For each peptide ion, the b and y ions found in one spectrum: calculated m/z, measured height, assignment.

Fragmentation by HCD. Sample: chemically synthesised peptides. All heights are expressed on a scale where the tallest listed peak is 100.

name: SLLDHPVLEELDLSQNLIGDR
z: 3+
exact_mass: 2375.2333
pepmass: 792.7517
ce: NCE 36
peaks:
  175.119: 100  # y1
  201.123: 93  # b2
  347.167: 56  # y3
  460.251: 49  # y4
  566.293: 46  # b5
  573.336: 16  # y5
  687.378: 24  # y6
  762.414: 41  # b7
  875.499: 37  # b8
  902.469: 73  # y8
  1004.541: 46  # b9
  1015.544: 17  # b18++
  1015.553: 17  # y9
  1133.584: 45  # b10
  1361.695: 20  # b12

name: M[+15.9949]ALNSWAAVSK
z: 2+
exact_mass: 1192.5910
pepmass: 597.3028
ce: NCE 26
peaks:
  147.113: 6  # y1
  219.080: 63  # b2
  234.145: 42  # y2
  332.164: 55  # b3
  333.213: 14  # y3
  404.250: 16  # y4
  446.207: 10  # b4
  475.287: 19  # y5
  488.267: 4  # y9++
  533.239: 5  # b5
  661.367: 19  # y6
  719.318: 1  # b6
  748.399: 37  # y7
  790.355: 2  # b7
  861.392: 5  # b8
  862.442: 100  # y8
  960.461: 7  # b9
  975.526: 68  # y9
  1046.563: 16  # y10

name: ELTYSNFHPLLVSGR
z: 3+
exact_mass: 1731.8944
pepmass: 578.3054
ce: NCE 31
peaks:
  175.119: 2  # y1
  232.140: 2  # y2
  243.134: 9  # b2
  319.172: 8  # y3
  344.182: 2  # b3
  371.235: 8  # y7++
  418.241: 8  # y4
  439.764: 16  # y8++
  513.298: 5  # y9++
  531.325: 11  # y5
  570.320: 13  # y10++
  613.836: 78  # y11++
  644.409: 5  # y6
  695.367: 39  # y12++
  741.462: 100  # y7
  745.891: 41  # y13++
  802.433: 2  # y14++
  878.521: 17  # y8
  1025.589: 4  # y9
  1139.632: 2  # y10
  1226.664: 3  # y11

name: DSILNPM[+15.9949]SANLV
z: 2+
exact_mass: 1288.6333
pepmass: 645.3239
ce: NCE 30
peaks:
  118.086: 61  # y1
  203.066: 23  # b2
  231.170: 64  # y2
  316.150: 94  # b3
  429.234: 52  # b4
  503.282: 8  # y5
  543.277: 40  # b5
  747.371: 100  # y7
  945.435: 16  # b9
  1059.478: 30  # b10

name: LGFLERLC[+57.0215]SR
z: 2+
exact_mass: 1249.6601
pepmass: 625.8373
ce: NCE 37
peaks:
  171.113: 43  # b2
  175.119: 79  # y1
  262.151: 26  # y2
  318.181: 100  # b3
  346.187: 92  # y5++
  410.708: 9  # y6++
  422.182: 39  # y3
  431.265: 6  # b4
  467.250: 16  # y7++
  535.266: 76  # y4
  540.785: 22  # y8++
  560.308: 5  # b5
  569.295: 37  # y9++
  691.367: 4  # y5
  716.409: 29  # b6
  820.409: 7  # y6
  829.493: 9  # b7
  933.493: 4  # y7
  989.524: 12  # b8
  1076.556: 15  # b9
  1080.562: 2  # y8
  1137.583: 3  # y9

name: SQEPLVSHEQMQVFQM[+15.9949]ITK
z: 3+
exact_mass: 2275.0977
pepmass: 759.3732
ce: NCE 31
peaks:
  147.113: 9  # y1
  216.098: 100  # b2
  248.160: 16  # y2
  345.140: 26  # b3
  361.245: 7  # y3
  508.280: 9  # y4
  636.339: 7  # y5
  768.371: 7  # y12++
  783.407: 20  # y6
  811.887: 13  # y13++
  861.421: 10  # y14++
  882.475: 13  # y7
  917.963: 5  # y15++
  966.490: 42  # y16++
  1010.534: 7  # y8
  1031.011: 6  # y17++
  1141.574: 5  # y9
  1269.633: 4  # y10
  1398.676: 4  # y11
  1622.766: 2  # y13